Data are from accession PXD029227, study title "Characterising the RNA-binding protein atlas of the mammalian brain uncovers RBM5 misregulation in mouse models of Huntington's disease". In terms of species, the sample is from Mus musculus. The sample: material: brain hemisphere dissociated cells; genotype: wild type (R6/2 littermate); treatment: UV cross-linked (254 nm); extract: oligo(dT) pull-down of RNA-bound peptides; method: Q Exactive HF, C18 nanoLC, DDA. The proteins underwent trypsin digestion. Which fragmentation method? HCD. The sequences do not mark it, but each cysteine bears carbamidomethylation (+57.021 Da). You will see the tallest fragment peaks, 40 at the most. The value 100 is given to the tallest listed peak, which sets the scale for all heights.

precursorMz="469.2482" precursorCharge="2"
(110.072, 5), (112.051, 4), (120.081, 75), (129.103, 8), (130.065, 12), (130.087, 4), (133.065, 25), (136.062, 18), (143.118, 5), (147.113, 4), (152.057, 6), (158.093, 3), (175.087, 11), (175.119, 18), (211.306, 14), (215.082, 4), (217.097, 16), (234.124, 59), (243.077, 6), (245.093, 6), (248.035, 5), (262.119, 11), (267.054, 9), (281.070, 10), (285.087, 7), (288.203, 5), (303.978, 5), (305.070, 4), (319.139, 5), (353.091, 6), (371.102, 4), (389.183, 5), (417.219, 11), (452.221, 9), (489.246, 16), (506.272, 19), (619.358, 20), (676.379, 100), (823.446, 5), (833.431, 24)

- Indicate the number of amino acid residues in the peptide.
  Residue count: 7.

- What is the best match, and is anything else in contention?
  NFGIW[+31.9898]LR - good

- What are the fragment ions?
  y1 175.119
y2 288.203
y3 506.272
y4 619.358
y5 676.379
y6 823.446
b2 262.119
b3 319.139
y1-NH3 158.093
y3-NH3 489.246
b2-NH3 245.093
a2 234.124
internal GIW[+31.9898] 389.183
immonium F 120.081

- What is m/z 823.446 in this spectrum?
  The peak at m/z 823.446 comes from y6, that is, the last 6 residues (FGIWLR), charge 1+.

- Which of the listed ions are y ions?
  y1, y2, y3, y4, y5 and y6.